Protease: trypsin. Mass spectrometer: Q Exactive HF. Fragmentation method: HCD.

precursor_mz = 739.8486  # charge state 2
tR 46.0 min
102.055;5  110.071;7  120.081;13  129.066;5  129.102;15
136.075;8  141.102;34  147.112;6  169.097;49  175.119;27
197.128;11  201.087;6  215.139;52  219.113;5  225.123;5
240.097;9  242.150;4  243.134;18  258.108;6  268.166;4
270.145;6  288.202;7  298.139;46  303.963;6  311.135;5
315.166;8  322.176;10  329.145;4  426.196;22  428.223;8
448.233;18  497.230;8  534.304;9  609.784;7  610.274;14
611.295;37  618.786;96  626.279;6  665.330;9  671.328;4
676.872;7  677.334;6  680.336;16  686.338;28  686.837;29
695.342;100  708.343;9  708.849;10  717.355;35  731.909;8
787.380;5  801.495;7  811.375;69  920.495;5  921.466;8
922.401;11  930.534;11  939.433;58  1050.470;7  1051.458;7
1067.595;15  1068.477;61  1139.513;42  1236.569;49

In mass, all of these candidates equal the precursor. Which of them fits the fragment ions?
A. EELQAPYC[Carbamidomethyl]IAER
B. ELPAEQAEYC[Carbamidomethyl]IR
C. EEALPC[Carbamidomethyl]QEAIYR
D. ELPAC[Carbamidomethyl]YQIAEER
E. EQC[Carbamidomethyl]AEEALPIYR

B, that is, ELPAEQAEYC[Carbamidomethyl]IR.

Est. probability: 0.99
Fragment annotation:
m/z 618.79: y10 2+
m/z 811.38: y6
m/z 1068.48: y8
m/z 939.43: y7
m/z 215.14: a2
m/z 169.10: internal PA
m/z 1236.57: y10
m/z 298.14: internal PAE
m/z 1139.51: y9
m/z 611.30: y4
m/z 141.10: internal PA-CO
m/z 175.12: y1
m/z 426.20: internal PAEQ
m/z 243.13: b2
m/z 448.23: y3
m/z 610.27: y10-NH3 2+
m/z 922.40: y7-NH3
m/z 322.18: b3-H2O
m/z 240.10: internal EQ-H2O
m/z 136.08: imm. Y
m/z 609.78: y10-H2O 2+
m/z 1050.47: y8-H2O
m/z 288.20: y2
m/z 1051.46: y8-NH3
m/z 201.09: internal AE
m/z 626.28: internal PAEQAE
m/z 258.11: internal EQ
m/z 225.12: b2-H2O
m/z 102.06: a1
m/z 311.14: internal AEQ-H2O
m/z 329.15: internal AEQ